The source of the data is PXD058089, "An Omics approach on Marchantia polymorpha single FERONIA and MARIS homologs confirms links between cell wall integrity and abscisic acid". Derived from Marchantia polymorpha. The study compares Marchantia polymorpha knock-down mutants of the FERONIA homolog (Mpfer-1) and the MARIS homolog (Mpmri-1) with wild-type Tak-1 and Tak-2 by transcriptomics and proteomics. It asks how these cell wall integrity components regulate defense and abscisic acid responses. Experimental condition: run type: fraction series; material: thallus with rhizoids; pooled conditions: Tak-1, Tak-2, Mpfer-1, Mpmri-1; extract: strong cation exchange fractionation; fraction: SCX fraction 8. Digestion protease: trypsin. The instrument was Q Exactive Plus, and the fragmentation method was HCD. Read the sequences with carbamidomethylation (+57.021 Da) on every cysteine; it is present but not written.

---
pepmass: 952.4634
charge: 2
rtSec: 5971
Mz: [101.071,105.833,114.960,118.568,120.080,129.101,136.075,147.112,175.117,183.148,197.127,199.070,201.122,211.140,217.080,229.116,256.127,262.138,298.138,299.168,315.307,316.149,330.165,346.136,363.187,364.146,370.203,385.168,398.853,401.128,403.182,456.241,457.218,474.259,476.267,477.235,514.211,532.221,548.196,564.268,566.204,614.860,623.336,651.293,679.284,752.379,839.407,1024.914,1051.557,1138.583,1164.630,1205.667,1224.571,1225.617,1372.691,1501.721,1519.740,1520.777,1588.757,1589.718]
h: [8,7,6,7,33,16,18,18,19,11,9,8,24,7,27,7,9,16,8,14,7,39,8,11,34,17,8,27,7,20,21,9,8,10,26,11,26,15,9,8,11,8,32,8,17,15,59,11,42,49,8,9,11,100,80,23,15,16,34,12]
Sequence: SDISEFSSVLSEFLTDK
Reliability: high, 99%
Mods: none; Formula: C84H130N18O32; Calculated mass: 1902.9099 Da; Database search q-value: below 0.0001; From protein: Protein LTV1 homolog (AXG93_1865s1110, A0A176WH87); Position in protein: 339-355; Taxon: Marchantia polymorpha; Observed mass: 1902.912 Da; Order not shown by the fragments: S1-I3, V9-L10
Ions assigned: y1 = 147.112 | y2 = 262.138 | y3 = 363.187 | y4 = 476.267 | y5 = 623.336 | y6 = 752.379 | y7 = 839.407 | y9 = 1051.557 | y10 = 1138.583 | y11 = 1225.617 | y12 = 1372.691 | y13 = 1501.721 | y14 = 1588.757 | b3 = 316.149 | b4 = 403.182 | b5 = 532.221 | b6 = 679.284 | y1-H2O = 129.101 | b3-H2O = 298.138 | b4-H2O = 385.168 | b5-H2O = 514.211 | a6 = 651.293 | int SE-H2O = 199.070 | int IS = 201.122 | int SE = 217.080 | int DI = 229.116 | int ISE = 330.165 | int SEF-H2O = 346.136 | int SEF = 364.146 | imm(F) = 120.080